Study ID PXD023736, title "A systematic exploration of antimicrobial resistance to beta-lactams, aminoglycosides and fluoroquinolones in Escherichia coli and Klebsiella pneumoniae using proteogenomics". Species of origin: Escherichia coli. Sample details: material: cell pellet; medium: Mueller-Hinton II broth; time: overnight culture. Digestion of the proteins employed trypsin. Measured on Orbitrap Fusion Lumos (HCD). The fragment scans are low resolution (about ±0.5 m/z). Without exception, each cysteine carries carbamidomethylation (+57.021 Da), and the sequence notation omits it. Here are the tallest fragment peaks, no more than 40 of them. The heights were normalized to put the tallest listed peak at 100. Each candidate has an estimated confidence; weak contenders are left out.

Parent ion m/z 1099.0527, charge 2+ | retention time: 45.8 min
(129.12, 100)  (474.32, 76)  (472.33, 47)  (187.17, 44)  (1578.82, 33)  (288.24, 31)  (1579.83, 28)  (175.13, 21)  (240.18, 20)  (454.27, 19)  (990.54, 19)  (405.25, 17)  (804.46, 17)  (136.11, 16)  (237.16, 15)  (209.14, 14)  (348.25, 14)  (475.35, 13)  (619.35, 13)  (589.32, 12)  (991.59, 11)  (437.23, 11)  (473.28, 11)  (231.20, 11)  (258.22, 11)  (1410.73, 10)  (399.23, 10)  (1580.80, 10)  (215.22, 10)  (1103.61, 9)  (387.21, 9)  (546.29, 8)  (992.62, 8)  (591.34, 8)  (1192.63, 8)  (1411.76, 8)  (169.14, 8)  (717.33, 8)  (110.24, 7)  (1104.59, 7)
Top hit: TIKEFPAGSYLWSQDGEIR
Confidence: 0.99
Molecular formula: C100H149N25O31
Calculated mass: 2196.0851 Da
Bonds covered: 12 of 18
Annotated peaks: {"175.13": "y1", "288.24": "y2", "474.32": "y4", "589.32": "y5", "717.33": "y6", "804.46": "y7", "990.54": "y8", "1103.61": "y9", "1410.73": "y12", "1578.82": "y14", "215.22": "b2", "472.33": "b4", "619.35": "b5", "399.23": "y3-H2O", "454.27": "b4-H2O", "187.17": "a2", "591.34": "a5", "136.11": "imm. Y", "473.28": "b4 13C", "475.35": "y4 13C", "991.59": "y8 13C", "1104.59": "y9 13C", "1411.76": "y12 13C", "1579.83": "y14 13C"}